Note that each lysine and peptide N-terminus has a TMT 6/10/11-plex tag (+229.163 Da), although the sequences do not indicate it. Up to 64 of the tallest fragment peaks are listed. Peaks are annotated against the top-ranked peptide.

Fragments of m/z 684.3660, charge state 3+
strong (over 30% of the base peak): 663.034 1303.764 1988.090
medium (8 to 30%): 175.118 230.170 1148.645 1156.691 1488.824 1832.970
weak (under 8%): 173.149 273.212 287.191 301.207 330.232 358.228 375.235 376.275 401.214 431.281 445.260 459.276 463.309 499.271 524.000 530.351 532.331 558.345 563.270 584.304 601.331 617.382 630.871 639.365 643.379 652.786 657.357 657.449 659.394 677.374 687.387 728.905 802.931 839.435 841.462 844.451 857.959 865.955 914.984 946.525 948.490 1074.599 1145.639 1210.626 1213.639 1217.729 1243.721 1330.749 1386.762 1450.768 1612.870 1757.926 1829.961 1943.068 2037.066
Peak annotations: 175.118 [y1 +R], 375.235 [y3 +TV], 601.331 [y5 +PE], 1156.691 [y8 +PTK], 1243.721 [y9 +S], 1330.749 [y10 +S], 1488.824 [y12 +AS], 301.207 [b1 +A], 563.270 [b3 +M[+15.9949]D], 1450.768 [b10], 584.304 [y5-17], 499.271 [b3-64], 1386.762 [b10-64], 273.212 [a1], 663.034 [precursor-64^3+], 230.170 [tag ion]
Best match: AM[+15.9949]DASSSPTKPETVR 90%
Modified residues: oxidation on M2
Molecular formula: C80[13C]8H149N21[15N]2O30S
Monoisotopic mass: 2050.0771 Da
Bond coverage: 8 of 14
Taxon: Canis lupus
Precursor neutral mass: 2050.076 Da
Order not shown by the fragments: M2-D3, A4-S5, P8-K10, P11-E12, T13-V14

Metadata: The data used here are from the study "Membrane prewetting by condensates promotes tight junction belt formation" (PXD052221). The sample was taken from Canis lupus familiaris. Cleaved with trypsin. Run on Orbitrap Fusion Lumos.